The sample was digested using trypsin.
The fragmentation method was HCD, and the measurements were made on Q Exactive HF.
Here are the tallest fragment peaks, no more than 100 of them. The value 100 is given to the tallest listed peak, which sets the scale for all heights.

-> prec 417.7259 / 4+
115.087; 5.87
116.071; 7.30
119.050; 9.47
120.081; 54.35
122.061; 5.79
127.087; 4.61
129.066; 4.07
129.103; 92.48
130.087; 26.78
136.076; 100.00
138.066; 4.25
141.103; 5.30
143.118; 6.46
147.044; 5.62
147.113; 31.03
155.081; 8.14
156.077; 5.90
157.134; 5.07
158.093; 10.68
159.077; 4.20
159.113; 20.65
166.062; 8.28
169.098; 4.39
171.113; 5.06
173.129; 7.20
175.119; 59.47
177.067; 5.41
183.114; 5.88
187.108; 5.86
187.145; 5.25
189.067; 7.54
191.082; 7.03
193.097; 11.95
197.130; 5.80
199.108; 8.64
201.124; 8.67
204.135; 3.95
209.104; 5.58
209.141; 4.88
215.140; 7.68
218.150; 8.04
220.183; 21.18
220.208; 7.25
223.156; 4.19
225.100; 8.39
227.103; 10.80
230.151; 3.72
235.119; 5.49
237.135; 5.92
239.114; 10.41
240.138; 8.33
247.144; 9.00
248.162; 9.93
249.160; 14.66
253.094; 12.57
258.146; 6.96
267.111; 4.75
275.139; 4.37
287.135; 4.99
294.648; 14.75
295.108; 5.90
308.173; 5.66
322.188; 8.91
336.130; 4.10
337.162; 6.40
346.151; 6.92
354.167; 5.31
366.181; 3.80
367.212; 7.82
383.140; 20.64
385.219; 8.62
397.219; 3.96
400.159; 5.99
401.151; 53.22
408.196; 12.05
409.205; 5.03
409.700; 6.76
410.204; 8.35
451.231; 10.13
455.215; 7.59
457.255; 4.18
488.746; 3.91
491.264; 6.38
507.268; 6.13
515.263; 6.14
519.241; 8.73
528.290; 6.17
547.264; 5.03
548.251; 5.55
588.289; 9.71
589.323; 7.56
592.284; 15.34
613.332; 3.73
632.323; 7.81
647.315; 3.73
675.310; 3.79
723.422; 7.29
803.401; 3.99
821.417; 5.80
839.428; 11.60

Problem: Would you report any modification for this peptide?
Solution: No, none to report.

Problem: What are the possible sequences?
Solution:
1. KYISTVHPEIDHTK, almost certain, 99%

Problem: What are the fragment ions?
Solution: y2-NH3(2+) at 116.071, y1-H2O at 129.103, y1-NH3 at 130.087, imm Y at 136.076, y1 at 147.113, y2-H2O at 230.151, y2 at 248.162, b2-NH3 at 275.139, IDH internal at 366.181, y3-H2O at 367.212, y3 at 385.219, PEID internal at 455.215, y8(2+) at 488.746, y5 at 613.332, y11(2+) at 632.323, y7-H2O at 821.417, y7 at 839.428